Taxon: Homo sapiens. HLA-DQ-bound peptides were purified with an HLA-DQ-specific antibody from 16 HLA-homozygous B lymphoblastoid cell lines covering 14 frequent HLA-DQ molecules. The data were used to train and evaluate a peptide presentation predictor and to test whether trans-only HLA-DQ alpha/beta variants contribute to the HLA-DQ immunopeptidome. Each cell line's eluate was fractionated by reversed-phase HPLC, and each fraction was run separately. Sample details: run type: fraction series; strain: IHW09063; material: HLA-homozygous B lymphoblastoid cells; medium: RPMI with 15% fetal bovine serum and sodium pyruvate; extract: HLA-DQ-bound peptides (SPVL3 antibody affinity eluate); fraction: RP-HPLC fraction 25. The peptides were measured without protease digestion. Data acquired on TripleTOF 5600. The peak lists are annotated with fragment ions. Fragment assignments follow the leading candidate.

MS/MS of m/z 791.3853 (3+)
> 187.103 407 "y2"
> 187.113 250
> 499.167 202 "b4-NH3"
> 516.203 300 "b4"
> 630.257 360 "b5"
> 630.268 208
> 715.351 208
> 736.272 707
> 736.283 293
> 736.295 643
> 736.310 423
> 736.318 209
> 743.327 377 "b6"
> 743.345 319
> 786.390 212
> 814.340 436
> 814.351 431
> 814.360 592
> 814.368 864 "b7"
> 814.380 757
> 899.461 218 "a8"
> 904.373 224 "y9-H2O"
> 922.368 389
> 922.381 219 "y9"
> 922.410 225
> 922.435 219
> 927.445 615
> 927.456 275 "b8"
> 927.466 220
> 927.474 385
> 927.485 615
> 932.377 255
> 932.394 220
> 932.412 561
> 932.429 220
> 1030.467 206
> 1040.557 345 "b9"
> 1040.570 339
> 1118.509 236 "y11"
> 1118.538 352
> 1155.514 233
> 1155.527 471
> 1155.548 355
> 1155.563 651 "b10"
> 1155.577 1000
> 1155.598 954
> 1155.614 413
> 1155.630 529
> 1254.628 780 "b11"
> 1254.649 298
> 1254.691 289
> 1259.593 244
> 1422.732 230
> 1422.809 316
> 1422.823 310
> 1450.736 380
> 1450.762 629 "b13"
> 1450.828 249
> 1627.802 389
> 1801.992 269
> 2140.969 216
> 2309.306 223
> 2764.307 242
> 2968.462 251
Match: REDDNIAIIDVPVPSFSDSDPA
P(correct): 90%
PTMs: none
Elemental formula: C102H158N26O39
Share of listed intensity explained: 25%
Cleavages seen: 10 of 21
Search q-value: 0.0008
Protein: Integral membrane protein 2A (ITM2A, O43736)
Measured neutral mass: 2371.134 Da
Stretches of unproven order: R1-D4, P12-V13, P14-D20, P21-A22